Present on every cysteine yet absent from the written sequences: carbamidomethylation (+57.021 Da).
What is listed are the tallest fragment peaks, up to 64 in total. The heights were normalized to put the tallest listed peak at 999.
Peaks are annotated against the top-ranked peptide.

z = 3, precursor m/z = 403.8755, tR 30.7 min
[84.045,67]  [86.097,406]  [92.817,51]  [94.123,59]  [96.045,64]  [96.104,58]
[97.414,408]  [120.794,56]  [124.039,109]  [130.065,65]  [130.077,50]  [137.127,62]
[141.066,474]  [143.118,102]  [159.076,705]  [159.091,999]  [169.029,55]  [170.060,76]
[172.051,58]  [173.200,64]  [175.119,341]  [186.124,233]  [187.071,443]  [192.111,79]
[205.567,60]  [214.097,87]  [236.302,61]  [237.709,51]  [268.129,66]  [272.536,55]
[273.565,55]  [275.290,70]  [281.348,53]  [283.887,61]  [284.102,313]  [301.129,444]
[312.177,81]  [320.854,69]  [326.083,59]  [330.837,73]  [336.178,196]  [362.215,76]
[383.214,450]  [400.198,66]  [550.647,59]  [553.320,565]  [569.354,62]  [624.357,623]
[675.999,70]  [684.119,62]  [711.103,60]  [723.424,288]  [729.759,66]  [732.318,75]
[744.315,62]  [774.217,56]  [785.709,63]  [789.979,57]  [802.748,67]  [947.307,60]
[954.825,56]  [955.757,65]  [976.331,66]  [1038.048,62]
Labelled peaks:
84.05  immonium E-18
86.10  immonium L/I
159.08  a2
159.09  immonium W
175.12  y1
187.07  b2
192.11  y3^2
301.13  int WN
312.18  y2
362.22  y7^2
383.21  y3
400.20  int WNV
553.32  y5
624.36  y6
723.42  y7
Hits:
* GEWNVAGIAHR (0.99)
PTMs: none
Formula: C53H80N18O15
Bonds covered: 7 of 10
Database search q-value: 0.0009
Neutral mass: 1208.605 Da
Residues whose order the peaks leave open: G1-E2, W3-N4, G7-I8

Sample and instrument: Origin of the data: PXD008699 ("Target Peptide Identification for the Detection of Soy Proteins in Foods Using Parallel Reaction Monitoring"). Organism of origin: Glycine max. Experimental condition: material: seed (soy ingredient); extract: Tris-HCl urea DTT PVPP buffer, tryptic digest. Protease used: trypsin. Fragmentation by HCD; spectra measured on Q Exactive.